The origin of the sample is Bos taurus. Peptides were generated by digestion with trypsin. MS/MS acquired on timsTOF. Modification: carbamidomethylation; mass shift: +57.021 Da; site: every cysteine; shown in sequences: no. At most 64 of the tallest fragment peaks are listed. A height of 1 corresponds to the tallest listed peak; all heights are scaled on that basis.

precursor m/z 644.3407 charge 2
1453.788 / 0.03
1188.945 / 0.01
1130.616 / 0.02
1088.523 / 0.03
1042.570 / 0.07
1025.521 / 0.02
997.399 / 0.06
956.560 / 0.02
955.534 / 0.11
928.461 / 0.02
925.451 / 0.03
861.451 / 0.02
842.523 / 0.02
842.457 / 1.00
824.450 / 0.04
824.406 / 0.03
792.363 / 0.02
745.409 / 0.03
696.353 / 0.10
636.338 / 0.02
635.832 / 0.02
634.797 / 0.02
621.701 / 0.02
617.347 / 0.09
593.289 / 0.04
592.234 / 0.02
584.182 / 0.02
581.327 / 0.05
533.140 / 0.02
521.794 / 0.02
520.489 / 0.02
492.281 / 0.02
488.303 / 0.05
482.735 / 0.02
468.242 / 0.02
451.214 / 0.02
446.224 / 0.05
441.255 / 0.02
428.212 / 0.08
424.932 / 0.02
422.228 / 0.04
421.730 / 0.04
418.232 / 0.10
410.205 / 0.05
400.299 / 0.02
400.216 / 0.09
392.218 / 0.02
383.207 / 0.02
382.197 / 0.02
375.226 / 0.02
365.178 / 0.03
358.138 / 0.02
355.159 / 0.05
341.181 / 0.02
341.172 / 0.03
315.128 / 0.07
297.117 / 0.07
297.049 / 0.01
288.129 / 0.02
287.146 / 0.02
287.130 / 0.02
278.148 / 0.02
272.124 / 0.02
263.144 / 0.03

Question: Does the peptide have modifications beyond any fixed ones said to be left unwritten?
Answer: No reportable modification.

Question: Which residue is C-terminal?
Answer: K (lysine).

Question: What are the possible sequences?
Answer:
1. TGSSIPQELLDK	99%

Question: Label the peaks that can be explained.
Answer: b4-H2O = 315.128, int. PQE = 355.159, y3 = 375.226, y7²⁺ = 421.730, y7²⁺ M+1 = 422.228, b5-H2O = 428.212, b5 = 446.224, int. IPQE = 468.242, y4 = 488.303, y9²⁺ = 521.794, int. PQELL = 581.327, y5 = 617.347, p-NH3²⁺ = 635.832, p-NH3²⁺ M+1 = 636.338, int. PQELLD = 696.353, y6 = 745.409, y7-H2O = 824.450, y7 = 842.457, y8 = 955.534, y9 = 1042.570

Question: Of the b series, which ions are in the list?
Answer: b5.

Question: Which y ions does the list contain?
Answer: y3, y4, y5, y6, y7, y8 and y9.

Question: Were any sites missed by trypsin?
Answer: Missed cleavages: none.

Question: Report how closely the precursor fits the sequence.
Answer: Calculated m/z: 644.3432; error: -3.8 ppm.